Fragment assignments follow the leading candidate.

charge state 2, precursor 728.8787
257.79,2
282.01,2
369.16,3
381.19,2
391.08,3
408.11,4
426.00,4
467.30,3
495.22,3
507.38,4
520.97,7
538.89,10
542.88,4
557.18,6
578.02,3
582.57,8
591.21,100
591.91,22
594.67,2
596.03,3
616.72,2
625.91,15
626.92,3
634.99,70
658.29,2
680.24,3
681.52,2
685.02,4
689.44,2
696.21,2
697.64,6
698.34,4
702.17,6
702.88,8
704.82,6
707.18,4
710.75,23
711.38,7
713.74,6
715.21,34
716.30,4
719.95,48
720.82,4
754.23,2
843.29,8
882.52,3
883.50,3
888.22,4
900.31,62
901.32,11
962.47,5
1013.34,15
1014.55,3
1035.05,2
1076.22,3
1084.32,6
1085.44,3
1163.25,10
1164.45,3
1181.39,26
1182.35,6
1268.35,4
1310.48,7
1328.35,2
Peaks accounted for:
381.19 → y3
426.00 → b5-H2O
495.22 → y4
538.89 → b11++
557.18 → b6
591.21 → y11++
625.91 → y12-H2O++
634.99 → y12++
658.29 → y5
715.21 → y6
716.30 → y6 isotope
719.95 → precursor-H2O++
843.29 → y7
900.31 → y8
901.32 → y8 isotope
962.47 → b10
1013.34 → y9
1163.25 → b12
1181.39 → y11
1182.35 → y11 isotope
1310.48 → b13
Proposed sequence: STSPALGKGYNSFK [99%]
PTMs: none | Elemental formula: C65H101N17O21 | Precursor error: +4.8 ppm | Backbone bonds with an ion: 11 of 13 | Protein's organism: Trichococcus patagoniensis | Observed mass: 1455.743 Da

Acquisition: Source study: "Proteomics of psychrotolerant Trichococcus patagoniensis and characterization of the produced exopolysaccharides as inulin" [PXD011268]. Organism: Trichococcus patagoniensis. Sample details: strain: DSM 18806T; material: cells; treatment: growth at 0 °C; extract: French press lysate, in-gel tryptic digest; fraction: gel slice d. The digest was prepared with trypsin. Instrument and fragmentation method: LTQ Orbitrap, CID. Fragment m/z values are accurate only to about 0.5.